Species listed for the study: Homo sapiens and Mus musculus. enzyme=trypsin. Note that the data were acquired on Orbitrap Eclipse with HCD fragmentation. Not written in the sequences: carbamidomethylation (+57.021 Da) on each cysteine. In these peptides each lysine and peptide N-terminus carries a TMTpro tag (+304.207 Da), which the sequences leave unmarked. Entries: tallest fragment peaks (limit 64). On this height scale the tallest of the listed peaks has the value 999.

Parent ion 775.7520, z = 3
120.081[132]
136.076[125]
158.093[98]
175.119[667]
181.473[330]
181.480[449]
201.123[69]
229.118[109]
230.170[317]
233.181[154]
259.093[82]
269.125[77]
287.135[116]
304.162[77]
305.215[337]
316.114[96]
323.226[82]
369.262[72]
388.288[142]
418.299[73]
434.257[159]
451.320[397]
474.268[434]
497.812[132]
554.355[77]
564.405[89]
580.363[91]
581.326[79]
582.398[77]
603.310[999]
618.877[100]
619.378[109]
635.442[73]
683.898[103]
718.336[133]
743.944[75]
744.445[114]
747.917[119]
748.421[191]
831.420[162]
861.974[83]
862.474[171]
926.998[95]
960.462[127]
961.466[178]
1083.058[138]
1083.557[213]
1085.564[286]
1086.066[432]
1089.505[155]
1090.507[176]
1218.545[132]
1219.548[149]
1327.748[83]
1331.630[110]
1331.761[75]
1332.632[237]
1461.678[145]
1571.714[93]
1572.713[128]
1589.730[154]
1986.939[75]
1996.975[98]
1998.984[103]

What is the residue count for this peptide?
Its length is 14 residues.

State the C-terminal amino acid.
Arginine, written R.

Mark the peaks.
175.119 → y1+ +R
304.162 → y2+ +E
474.268 → y4+ +AV
603.310 → y5+ +E
718.336 → y6+ +D
831.420 → y7+ +L
960.462 → y8+ +E
1089.505 → y9+ +E
1218.545 → y10+ +E
1331.630 → y11+ +L
369.262 → b1++ +K
497.812 → b3++ +QE
554.355 → b4++ +L
618.877 → b5++ +E
747.917 → b7++ +EE
861.974 → b9++ +LD
158.093 → y1-NH3+
287.135 → y2-NH3+
1571.714 → y13-NH3+
316.114 → internal DEA
305.215 → cleaved tag
619.378 → b5++ isotope
748.421 → b7++ isotope
862.474 → b9++ isotope
1090.507 → y9+ isotope
1219.548 → y10+ isotope
1572.713 → y13-NH3+ isotope

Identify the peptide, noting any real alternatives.
* KQELEEELDEAVER (0.99)

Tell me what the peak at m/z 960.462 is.
Peak m/z 960.462 -> y8+: the last 8 residues (ELDEAVER), charge 1+.

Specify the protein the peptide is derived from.
Neuroendocrine convertase 2 (Pcsk2, P21661, Mus musculus), residues 615 to 628.

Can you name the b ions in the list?
b1, b3, b4, b5, b7 and b9.